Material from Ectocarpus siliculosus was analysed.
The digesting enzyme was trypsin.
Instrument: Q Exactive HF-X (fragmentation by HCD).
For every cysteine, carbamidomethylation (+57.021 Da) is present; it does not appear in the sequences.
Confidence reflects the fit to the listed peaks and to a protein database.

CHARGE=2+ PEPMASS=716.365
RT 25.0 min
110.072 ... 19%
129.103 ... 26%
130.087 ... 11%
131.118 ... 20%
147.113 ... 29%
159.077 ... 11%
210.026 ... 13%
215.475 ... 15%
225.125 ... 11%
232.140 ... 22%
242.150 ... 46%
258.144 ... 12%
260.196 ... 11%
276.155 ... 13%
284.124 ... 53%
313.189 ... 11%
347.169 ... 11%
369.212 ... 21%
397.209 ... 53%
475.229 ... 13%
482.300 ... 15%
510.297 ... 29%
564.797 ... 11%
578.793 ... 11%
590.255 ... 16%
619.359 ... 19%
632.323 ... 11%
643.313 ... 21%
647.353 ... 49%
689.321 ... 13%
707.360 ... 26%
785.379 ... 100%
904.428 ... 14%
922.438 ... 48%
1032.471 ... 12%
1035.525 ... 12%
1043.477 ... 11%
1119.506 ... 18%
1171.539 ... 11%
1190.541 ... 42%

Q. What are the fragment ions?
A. 785.379 y7, 397.209 b4, 284.124 b3, 647.353 b6, 922.438 y8, 510.297 b5, 147.113 y1, 129.103 y1-H2O, 707.360 p-H2O++, 369.212 a4, 643.313 b12++, 619.359 a6, 110.072 imm(H), 482.300 a5, 904.428 y8-H2O, 276.155 y2, 258.144 y2-H2O, 1035.525 y9, 578.793 b11++, 632.323 y11++, 130.087 y1-NH3

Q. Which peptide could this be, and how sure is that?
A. PADLLHPTSSHEK
Probability correct: 0.99

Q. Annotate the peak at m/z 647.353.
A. m/z 647.353 is due to b6, that is, the first 6 residues (PADLLH), charge 1+.

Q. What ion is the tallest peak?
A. The ion y7 gives the peak at m/z 785.379; it corresponds to the last 7 residues (PTSSHEK), charge 1+.

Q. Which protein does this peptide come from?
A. 40S ribosomal protein S27 (Esi_0027_0086, D7FUE0), residues 2 to 14.

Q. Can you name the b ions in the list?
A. b3, b4, b5, b6, b11 and b12.